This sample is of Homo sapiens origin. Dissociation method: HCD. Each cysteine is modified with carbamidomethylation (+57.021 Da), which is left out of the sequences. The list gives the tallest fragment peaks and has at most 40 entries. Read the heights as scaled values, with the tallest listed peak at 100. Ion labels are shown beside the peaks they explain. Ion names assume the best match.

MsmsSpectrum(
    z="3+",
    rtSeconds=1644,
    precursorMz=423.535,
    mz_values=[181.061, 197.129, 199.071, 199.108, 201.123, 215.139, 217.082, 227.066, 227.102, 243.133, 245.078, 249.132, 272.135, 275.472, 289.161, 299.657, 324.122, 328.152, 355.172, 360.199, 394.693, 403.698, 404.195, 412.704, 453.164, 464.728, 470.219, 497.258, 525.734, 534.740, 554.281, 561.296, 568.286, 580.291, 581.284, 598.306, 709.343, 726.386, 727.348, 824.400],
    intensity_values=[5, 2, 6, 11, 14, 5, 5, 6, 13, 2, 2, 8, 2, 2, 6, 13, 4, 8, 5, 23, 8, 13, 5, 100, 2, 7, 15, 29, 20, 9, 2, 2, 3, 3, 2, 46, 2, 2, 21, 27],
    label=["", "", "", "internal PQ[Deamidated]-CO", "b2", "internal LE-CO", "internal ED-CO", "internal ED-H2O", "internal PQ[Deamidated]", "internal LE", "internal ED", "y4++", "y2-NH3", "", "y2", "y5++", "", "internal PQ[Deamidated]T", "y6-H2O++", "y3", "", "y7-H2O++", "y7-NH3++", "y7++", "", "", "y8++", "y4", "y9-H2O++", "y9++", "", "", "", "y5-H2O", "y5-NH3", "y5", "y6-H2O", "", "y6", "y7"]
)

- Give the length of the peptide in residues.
  Number of residues: 11.

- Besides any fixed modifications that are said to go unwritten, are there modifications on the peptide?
  Yes, it carries deamidation on Q6.

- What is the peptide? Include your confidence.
  SLEDPQ[Deamidated]THANR
Conf.: very strong, 99%
Competing matches: none found